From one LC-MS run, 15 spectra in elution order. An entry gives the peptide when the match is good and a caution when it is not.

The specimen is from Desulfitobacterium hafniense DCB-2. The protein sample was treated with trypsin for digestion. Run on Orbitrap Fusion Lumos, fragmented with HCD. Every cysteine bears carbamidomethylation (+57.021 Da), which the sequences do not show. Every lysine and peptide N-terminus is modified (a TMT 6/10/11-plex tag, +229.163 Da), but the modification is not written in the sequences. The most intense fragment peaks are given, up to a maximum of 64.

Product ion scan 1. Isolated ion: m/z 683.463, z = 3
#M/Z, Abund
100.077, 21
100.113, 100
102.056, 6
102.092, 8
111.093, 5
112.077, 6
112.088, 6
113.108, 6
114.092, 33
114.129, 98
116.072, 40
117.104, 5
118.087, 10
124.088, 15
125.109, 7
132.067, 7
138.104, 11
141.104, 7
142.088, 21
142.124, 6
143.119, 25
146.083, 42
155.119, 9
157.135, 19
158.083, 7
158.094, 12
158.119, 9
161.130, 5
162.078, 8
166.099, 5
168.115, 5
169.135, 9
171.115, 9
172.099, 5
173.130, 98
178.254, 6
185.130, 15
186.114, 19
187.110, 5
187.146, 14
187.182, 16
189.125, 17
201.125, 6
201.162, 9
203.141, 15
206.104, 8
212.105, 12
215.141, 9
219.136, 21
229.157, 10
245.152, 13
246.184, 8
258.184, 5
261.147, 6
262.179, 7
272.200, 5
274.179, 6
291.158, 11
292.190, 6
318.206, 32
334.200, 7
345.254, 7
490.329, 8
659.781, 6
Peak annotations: -
Rank 1: not identified

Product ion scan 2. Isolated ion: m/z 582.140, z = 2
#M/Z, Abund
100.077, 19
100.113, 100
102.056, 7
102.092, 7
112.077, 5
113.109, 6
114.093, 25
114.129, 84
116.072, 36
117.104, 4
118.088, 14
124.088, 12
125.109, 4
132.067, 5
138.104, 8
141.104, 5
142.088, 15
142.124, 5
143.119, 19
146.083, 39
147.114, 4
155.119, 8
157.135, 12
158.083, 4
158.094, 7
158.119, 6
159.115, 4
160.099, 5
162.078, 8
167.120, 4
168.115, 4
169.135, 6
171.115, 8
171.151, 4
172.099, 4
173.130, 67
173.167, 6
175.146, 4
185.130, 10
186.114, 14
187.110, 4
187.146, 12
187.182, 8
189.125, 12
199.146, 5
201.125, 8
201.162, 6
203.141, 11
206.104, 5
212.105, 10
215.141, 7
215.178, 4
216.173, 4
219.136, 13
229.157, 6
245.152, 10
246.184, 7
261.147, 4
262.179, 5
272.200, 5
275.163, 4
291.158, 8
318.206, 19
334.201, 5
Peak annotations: -
Rank 1: unknown

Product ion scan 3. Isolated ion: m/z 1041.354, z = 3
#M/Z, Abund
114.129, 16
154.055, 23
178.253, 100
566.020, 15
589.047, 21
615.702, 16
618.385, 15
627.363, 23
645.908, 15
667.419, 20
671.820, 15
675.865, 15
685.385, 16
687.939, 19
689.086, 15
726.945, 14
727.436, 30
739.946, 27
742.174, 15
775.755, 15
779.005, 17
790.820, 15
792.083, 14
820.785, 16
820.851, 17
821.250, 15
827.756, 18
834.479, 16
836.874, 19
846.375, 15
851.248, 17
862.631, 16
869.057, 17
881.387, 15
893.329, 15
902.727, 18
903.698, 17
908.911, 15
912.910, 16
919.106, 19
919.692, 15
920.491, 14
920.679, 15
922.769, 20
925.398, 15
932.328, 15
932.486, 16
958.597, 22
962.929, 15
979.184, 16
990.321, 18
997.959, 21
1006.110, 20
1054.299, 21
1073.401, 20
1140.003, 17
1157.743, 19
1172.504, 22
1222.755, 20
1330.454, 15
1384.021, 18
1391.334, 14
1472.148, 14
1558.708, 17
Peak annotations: -
Rank 1: unknown

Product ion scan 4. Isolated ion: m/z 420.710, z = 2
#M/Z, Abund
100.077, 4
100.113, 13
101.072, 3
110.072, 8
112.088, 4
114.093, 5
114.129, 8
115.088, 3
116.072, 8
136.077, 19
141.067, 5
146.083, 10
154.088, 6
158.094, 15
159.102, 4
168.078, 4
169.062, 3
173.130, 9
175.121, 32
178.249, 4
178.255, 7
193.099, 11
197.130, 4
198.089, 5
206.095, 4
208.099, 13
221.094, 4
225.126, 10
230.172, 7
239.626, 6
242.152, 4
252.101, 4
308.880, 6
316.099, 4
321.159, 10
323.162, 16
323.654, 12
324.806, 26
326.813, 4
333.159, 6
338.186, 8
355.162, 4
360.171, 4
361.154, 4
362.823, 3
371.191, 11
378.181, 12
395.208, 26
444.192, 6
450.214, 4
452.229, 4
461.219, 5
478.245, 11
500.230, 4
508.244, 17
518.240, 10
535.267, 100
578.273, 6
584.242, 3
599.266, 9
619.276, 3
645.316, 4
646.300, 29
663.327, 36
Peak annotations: -
Rank 1: no confident match

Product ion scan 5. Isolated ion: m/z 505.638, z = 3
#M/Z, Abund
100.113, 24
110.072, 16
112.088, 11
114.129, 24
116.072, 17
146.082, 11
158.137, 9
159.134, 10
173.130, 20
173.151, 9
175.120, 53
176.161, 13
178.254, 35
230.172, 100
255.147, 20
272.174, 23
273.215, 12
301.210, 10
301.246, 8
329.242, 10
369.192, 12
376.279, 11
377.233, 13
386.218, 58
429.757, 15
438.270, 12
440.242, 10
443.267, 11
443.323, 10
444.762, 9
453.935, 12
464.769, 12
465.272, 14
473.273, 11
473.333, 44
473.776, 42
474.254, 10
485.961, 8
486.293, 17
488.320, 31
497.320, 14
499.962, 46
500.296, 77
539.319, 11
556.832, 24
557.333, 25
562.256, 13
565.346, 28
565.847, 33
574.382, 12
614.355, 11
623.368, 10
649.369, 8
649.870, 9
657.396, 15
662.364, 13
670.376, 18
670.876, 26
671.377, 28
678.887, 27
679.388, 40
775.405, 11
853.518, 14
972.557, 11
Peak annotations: y1 +R at 175.120 | y2 +P at 272.174 | y3 +N at 386.218 | y5++ +KD at 429.757 | b1 +V at 329.242 | b4 +RGD at 657.396 | b6++ +KD at 565.346 | y2-NH3 at 255.147 | y3-NH3 at 369.192 | b6-NH3++ at 556.832 | a1 at 301.246 | prec-NH3+++ at 499.962 | immonium R-NH3 at 112.088 | whole tag at 230.172 | prec-NH3+++ iso1 at 500.296 | b6-NH3++ iso1 at 557.333 | b6++ iso1 at 565.847
Rank 1: VRGDKDNPR
Confidence: 70%

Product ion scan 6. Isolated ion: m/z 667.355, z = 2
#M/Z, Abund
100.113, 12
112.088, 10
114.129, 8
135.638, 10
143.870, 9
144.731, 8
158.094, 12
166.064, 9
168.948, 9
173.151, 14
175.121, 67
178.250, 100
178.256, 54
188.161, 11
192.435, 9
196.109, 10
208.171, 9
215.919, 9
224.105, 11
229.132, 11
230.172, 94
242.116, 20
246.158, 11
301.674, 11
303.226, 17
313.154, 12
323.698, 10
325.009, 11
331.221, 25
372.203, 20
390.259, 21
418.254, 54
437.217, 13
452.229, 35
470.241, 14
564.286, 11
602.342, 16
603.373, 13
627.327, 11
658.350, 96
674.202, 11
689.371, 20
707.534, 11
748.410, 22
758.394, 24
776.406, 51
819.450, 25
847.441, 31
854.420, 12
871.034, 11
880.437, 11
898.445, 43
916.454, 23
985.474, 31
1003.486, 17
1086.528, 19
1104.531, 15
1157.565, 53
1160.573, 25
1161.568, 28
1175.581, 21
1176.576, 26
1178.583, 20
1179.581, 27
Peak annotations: y1 +R at 175.121 | y9 at 916.454 | y10 +S at 1003.486 | b1 +T at 331.221 | b2 +S at 418.254 | b4 +PS at 602.342 | b5 +S at 689.371 | b6 +S at 776.406 | b7 +A at 847.441 | y1-NH3 at 158.094 | y3-H2O at 372.203 | y4-NH3 at 470.241 | y6-H2O at 627.327 | y9-H2O at 898.445 | y10-H2O at 985.474 | b6-H2O at 758.394 | a1 at 303.226 | a2 at 390.259 | a6 at 748.410 | a7 at 819.450 | prec-H2O++ at 658.350 | int. PQS at 313.154 | immonium R-NH3 at 112.088 | whole tag at 230.172
Rank 1: TSPSSSAPQSR
Confidence: 95%

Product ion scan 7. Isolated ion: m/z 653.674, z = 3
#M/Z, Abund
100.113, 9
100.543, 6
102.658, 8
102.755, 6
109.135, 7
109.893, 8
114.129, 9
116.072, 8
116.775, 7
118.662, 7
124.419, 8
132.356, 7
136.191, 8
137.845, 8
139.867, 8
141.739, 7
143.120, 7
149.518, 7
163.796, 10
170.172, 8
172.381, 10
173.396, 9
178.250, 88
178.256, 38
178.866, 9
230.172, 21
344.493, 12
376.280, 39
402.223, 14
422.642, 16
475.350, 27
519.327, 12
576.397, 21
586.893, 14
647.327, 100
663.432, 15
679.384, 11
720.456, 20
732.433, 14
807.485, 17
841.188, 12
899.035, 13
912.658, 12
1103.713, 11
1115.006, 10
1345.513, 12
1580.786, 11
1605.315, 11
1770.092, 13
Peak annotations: -
Rank 1: no reliable match

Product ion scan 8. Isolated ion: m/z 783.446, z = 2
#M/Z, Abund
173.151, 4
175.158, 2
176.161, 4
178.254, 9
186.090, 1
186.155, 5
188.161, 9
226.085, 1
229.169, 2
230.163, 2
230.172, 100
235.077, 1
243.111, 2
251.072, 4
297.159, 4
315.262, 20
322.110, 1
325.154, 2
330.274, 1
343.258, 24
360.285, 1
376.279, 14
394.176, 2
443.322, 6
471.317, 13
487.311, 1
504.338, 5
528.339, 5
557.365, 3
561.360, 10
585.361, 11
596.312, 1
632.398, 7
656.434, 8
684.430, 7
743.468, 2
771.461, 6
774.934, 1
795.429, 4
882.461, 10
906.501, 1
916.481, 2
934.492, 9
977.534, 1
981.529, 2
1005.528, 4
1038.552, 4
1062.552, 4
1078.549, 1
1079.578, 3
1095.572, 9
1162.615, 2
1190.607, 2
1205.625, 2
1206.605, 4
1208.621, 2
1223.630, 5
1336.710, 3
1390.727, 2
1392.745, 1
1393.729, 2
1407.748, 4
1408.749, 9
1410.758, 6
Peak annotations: -
Rank 1: no peptide assigned

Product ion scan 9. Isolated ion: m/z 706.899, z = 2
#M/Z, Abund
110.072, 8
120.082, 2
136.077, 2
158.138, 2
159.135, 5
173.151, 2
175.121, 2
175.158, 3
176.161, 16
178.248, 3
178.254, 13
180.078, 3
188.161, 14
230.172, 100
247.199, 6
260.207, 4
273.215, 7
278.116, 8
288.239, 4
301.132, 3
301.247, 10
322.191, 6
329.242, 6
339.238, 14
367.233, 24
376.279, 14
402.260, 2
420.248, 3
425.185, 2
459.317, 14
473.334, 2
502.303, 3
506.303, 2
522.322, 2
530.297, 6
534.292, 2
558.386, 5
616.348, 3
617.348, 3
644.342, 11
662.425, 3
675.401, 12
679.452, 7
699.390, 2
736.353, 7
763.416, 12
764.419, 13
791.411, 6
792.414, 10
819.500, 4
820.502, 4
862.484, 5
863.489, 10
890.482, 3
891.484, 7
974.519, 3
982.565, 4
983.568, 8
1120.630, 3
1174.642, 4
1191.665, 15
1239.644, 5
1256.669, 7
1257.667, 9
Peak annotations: -
Rank 1: no peptide assigned

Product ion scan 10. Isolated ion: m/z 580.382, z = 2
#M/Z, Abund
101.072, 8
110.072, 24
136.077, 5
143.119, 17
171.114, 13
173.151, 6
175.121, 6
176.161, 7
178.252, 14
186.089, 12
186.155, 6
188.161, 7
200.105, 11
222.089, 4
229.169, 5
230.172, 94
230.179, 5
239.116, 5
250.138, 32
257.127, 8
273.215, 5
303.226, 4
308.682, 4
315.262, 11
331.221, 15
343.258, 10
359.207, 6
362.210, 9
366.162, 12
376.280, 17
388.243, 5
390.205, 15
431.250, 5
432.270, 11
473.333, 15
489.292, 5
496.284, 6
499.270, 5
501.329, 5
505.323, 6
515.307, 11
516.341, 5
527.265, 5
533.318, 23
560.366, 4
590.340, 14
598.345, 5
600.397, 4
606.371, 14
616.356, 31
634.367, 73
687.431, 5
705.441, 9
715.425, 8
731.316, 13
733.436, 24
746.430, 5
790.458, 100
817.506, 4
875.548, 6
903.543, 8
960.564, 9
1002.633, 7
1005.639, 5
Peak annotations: y1 +K at 376.280 | y2 +P at 473.333 | y3 +S at 560.366 | y6 +TGV at 817.506 | b1 +L at 343.258 | b3 +TG at 501.329 | b4 +V at 600.397 | b5 +S at 687.431 | a1 at 315.262 | whole tag at 230.172
Rank 1: LTGVSPK
Confidence: 70%

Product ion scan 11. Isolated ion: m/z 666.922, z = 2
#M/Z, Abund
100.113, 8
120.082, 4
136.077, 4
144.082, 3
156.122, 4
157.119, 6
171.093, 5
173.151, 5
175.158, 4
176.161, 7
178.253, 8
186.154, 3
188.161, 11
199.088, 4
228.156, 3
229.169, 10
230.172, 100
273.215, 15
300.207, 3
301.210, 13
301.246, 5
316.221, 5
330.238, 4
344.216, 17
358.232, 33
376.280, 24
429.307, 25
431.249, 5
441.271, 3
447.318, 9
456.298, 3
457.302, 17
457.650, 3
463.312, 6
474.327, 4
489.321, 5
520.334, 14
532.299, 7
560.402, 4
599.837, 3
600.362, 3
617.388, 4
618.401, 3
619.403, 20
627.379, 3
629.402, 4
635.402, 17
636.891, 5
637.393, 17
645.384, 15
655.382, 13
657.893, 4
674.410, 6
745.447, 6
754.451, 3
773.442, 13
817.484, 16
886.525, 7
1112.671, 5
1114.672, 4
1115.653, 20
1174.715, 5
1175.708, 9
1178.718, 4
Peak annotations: y1 +K at 376.280 | y2 +A at 447.318 | y3 +L at 560.402 | b1 +N at 344.216 | b2 +S at 431.249 | b3 +T at 532.299 | b4 +L at 645.384 | b5 +Q at 773.442 | b6 +L at 886.525 | y2-H2O at 429.307 | a1 at 316.221 | a4 at 617.388 | a5 at 745.447 | whole tag at 230.172
Rank 1: NSTLQLAK
Confidence: 95%

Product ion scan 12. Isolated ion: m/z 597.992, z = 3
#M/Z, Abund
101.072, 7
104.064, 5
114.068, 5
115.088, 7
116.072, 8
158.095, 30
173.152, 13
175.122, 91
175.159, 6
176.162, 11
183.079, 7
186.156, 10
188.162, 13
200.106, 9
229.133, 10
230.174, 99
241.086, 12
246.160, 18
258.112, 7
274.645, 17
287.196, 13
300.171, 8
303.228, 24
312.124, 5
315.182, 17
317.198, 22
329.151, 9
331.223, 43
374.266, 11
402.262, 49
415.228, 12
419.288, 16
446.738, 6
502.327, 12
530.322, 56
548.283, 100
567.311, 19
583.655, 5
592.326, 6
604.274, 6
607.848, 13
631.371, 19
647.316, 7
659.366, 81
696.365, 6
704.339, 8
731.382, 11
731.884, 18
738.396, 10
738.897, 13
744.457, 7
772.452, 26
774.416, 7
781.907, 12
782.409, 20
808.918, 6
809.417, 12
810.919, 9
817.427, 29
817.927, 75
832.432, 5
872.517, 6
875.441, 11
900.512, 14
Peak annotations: -
Rank 1: no reliable match

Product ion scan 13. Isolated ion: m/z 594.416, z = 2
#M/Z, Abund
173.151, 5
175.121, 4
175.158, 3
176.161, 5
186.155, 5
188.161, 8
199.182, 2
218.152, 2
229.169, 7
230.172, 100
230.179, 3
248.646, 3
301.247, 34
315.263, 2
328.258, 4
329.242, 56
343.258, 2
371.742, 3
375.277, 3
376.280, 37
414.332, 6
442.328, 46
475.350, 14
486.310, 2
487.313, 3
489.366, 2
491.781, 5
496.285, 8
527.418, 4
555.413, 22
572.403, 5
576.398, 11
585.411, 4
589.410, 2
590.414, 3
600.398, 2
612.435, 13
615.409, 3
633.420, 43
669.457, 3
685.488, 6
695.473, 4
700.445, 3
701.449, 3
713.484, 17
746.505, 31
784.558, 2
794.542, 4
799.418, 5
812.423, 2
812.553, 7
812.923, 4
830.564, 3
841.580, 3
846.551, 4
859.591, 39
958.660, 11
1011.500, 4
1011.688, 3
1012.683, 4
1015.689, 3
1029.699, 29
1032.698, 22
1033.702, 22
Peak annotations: y1 +K at 376.280 | y2 +V at 475.350 | y3 +T at 576.398 | y4 +G at 633.420 | y5 +I at 746.505 | y6 +L at 859.591 | b1 +V at 329.242 | b2 +L at 442.328 | b3 +I at 555.413 | b4 +G at 612.435 | b5 +T at 713.484 | b6 +V at 812.553 | y4-H2O at 615.409 | y6-H2O at 841.580 | b5-H2O at 695.473 | b6-H2O at 794.542 | a1 at 301.247 | a2 at 414.332 | a3 at 527.418 | a5 at 685.488 | a6 at 784.558 | prec-H2O++ at 585.411 | whole tag at 230.172
Rank 1: VLIGTVK
Confidence: 70%
Alternative assignments: VLLGTVK [20%]

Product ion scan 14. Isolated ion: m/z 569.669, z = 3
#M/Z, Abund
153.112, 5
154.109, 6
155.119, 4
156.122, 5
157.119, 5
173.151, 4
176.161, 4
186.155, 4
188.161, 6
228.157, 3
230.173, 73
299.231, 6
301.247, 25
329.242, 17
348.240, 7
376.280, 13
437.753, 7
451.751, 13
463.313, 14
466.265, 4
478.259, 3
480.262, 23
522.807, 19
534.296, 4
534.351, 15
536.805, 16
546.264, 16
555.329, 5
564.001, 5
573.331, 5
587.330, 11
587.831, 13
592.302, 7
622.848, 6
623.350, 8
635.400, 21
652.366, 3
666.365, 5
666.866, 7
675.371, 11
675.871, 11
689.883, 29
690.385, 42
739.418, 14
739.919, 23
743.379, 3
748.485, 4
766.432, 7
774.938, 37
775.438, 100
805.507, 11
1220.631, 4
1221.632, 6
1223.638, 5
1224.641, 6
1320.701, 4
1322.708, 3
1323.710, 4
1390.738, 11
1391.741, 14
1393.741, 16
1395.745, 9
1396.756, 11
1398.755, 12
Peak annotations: -
Rank 1: no peptide assigned

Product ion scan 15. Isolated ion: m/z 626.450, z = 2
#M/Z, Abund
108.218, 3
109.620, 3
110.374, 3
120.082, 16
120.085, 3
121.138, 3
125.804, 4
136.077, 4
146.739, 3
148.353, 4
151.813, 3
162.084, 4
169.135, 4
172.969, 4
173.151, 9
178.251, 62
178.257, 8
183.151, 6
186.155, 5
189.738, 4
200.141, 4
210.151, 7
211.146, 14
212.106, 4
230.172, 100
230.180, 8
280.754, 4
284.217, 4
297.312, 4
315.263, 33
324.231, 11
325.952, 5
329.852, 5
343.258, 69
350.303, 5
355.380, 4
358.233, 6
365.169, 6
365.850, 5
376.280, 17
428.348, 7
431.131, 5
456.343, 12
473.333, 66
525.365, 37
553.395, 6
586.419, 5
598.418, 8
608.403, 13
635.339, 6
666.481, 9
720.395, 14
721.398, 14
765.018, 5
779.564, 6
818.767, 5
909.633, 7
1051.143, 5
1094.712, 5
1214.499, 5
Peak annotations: y1 +K at 376.280 | y2 +P at 473.333 | y3 +I at 586.419 | b1 +L at 343.258 | b3 +PI at 553.395 | b4 +I at 666.481 | b5 +I at 779.564 | a1 at 315.263 | int. PII at 324.231 | whole tag at 230.172
Rank 1: LPIIIPK
Confidence: 55%